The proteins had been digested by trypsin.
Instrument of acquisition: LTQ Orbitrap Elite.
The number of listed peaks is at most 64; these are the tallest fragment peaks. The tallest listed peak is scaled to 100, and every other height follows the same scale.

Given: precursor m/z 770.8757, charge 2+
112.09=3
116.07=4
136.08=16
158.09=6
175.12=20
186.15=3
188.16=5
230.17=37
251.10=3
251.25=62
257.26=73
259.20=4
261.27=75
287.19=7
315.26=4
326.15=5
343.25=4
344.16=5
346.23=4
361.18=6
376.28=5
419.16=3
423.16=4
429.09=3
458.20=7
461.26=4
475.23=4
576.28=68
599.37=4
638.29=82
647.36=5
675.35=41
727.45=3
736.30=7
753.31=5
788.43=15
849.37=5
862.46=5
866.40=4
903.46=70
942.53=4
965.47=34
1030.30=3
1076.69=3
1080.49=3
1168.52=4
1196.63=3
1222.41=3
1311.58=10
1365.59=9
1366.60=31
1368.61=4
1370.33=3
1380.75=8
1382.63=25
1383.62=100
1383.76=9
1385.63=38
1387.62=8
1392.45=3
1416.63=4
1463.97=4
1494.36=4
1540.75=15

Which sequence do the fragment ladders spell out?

The precursor appears at m/z 770.8757 with charge 2+; its neutral mass is 1539.737 Da.

Series: y; read from: C-terminus; start: water plus a proton (19.018):
y1 175.12: +156.10 = R
y? 361.18: +186.06 = a mass that would fit W, or A + D, or E + G
y? 475.23: +114.05 = N
y? 638.29: +163.06 = Y
y? 753.31: +115.02 = D
y? 866.40: +113.09 = L/I
y? 965.47: +99.07 = V
y? 1080.49: +115.02 = D
From the last y ion up to MH+: 460.25 = an open gap

b series (read from the N-terminus; start 1.007, a proton):
b1 287.19: +286.18 = G with the terminal +229.16
b3 461.26: +174.07 = possibly S + S
b4 576.28: +115.02 = D
b5 675.35: +99.07 = V
b6 788.43: +113.08 = L/I
b7 903.46: +115.03 = D

What the steps support is (+229.16)-G<gap 174.07>DVLDYN<gap 186.06>R; they leave the rest open. Leu and Ile weigh the same, so both are written L.

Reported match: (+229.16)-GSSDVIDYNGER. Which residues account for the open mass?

SS accounts for the 174.07 gap (calc. 174.064).
GE accounts for the 186.06 gap (calc. 186.064).
Peptide mass: 1539.737 Da (calculated).

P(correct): 99%
Fragment ions: 112.09 R-NH3 immonium, 136.08 Y immonium, 158.09 y_1-NH3, 175.12 y_1, 230.17 tag ion, 259.20 a_1, 287.19 b_1, 344.16 y_3-NH3, 346.23 a_2, 361.18 y_3, 458.20 y_4-NH3, 461.26 b_3, 475.23 y_4, 576.28 b_4, 638.29 y_5, 647.36 a_5, 675.35 b_5, 736.30 y_6-NH3, 753.31 y_6, 788.43 b_6, 849.37 y_7-NH3, 866.40 y_7, 903.46 b_7, 965.47 y_8, 1080.49 y_9, 1540.75 parent